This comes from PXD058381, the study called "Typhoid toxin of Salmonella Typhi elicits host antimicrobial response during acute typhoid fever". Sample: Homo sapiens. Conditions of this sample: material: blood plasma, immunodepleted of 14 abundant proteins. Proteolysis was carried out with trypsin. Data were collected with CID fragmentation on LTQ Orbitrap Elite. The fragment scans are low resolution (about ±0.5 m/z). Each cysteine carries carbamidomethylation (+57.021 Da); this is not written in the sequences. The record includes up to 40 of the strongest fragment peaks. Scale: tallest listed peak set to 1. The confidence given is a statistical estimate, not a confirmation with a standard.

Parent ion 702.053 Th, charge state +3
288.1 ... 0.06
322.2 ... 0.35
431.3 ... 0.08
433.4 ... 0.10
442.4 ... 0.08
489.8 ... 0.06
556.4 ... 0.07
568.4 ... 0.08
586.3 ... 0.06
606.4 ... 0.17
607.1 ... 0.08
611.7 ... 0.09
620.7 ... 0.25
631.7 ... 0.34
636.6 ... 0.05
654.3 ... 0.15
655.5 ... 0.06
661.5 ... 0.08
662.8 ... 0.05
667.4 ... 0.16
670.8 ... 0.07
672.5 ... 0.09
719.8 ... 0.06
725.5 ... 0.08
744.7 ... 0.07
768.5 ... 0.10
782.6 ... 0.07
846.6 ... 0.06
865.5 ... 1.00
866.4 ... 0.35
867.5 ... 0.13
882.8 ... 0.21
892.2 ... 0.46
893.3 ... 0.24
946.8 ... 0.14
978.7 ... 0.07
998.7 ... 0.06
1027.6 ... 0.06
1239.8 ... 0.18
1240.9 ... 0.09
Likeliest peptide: LVKEALKESQLPTVMDFR (prob. 0.99)
Chemical formula: C94H158N24O28S | Monoisotopic mass: 2103.1398 Da | Intensity explained: 71% | Protein match: Apolipoprotein B-100 (APOB, P04114) | Location: 614-631 | Species: Homo sapiens | Neutral mass: 2103.137 Da | Order not fixed by the main ion series: L1-V2, E4-K7, E8-S9, M15-D16, F17-R18
Fragment assignments: 322.2 = y2, 568.4 = y4, 667.4 = y5, 768.5 = y6, 865.5 = y7, 433.4 = y7²⁺, 978.7 = y8, 489.8 = y8²⁺, 882.8 = y15²⁺, 946.8 = y16²⁺, 631.7 = y16³⁺, 782.6 = b7, 998.7 = b9, 1239.8 = b11, 620.7 = b11²⁺, 892.2 = b16²⁺, 636.6 = b6-H2O, 611.7 = b11-H2O²⁺, 442.4 = a4, 866.4 = y7 M+1, 1240.9 = b11 M+1